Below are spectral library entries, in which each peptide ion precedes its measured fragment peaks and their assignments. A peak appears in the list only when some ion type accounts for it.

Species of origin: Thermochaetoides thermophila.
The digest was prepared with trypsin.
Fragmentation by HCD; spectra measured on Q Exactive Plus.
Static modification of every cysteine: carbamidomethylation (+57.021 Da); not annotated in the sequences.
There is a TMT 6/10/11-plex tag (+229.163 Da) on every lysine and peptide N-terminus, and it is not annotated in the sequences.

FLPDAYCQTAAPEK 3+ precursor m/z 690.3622
mz 120.080 abund 193 immonium F
mz 133.043 abund 146 immonium C(cam)
mz 136.075 abund 262 immonium Y
mz 230.169 abund 203 tag ion
mz 289.095 abund 73 internal CQ
mz 301.688 abund 183 y3^2
mz 376.274 abund 356 y1
mz 377.238 abund 50 b1
mz 490.321 abund 228 b2
mz 505.317 abund 125 y2
mz 602.370 abund 1000 y3
mz 673.408 abund 336 y4
mz 702.401 abund 255 b4
mz 744.445 abund 195 y5
mz 773.438 abund 632 b5
mz 845.493 abund 102 y6
mz 908.507 abund 76 a6
mz 936.501 abund 653 b6
mz 956.514 abund 44 y7-17
mz 1096.528 abund 191 b7
Confidence: confident